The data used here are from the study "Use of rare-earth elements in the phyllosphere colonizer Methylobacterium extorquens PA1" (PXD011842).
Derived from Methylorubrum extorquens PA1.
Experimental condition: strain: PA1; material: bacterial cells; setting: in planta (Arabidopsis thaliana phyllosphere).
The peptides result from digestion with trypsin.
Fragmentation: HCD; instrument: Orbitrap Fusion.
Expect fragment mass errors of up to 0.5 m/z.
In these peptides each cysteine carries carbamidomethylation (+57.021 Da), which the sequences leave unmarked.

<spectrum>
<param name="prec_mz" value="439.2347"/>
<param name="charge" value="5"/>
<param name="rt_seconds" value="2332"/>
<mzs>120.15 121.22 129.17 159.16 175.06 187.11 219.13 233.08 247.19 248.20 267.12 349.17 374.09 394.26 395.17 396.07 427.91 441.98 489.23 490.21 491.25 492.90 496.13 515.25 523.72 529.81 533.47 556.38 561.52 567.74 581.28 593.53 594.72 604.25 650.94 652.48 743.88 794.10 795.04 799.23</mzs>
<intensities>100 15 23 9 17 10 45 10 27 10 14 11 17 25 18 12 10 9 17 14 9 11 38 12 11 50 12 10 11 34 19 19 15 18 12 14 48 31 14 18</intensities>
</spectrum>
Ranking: {"VFFVLTGEDRKPAKDDAQR": "99%"}
PTMs: none
Chemical formula: C97H154N28O30
Calculated mass: 2191.1386 Da
Matched intensity: 53%
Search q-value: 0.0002
Neutral mass: 2191.137 Da
Order not fixed by the main ion series: V1-F2, T6-R10, K11-K14, A17-Q18
Fragment assignments:
  175.06 y1
  374.09 y3
  489.23 y4
  604.25 y5
  515.25 y9++
  794.10 y14++
  529.81 y14+++
  567.74 y15+++
  247.19 b2
  394.26 b3
  219.13 a2
  496.13 y13+++ or b9-H2O++
  120.15 immonium F